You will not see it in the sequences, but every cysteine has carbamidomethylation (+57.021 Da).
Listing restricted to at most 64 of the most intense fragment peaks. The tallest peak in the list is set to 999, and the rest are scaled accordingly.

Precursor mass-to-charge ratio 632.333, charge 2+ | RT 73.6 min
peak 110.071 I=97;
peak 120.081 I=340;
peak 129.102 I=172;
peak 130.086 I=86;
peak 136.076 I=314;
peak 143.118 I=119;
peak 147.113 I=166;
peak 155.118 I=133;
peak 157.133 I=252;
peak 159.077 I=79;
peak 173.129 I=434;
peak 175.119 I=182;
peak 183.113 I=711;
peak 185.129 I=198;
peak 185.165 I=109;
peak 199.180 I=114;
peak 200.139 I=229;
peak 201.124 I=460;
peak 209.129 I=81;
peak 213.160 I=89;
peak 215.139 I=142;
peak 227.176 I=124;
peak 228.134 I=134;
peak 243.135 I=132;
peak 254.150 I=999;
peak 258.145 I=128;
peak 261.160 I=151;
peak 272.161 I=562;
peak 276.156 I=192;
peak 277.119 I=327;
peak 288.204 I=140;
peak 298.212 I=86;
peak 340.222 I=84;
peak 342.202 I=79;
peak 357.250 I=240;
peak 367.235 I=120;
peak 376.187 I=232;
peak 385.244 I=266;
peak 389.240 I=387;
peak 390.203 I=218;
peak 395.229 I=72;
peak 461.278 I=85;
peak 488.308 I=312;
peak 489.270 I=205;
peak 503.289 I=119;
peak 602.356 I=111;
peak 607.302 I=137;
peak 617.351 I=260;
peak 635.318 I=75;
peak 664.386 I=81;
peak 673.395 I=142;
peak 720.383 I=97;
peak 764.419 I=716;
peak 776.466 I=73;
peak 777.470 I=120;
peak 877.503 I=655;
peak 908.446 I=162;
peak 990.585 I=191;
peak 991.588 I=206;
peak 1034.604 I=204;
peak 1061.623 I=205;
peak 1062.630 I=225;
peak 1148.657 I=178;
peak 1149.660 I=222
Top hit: ELLGMLGMPFR
P(correct): 0.90
Alternative assignments: none close
Modified residues: none
Bonds covered: 5 of 10
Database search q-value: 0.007
Neutral mass: 1262.651 Da
Order not shown by the fragments: E1-L2, G4-M5, G7-F10
Assignments:
ion	m/z
y1	175.119
y5	607.302
y6	720.383
y8	908.446
b2	243.135
b4-H2O	395.229
a2	215.139
imm. F	120.081

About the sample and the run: Proteolysis: trypsin. The instrument in this experiment was Orbitrap Exploris 480; ions were fragmented by HCD.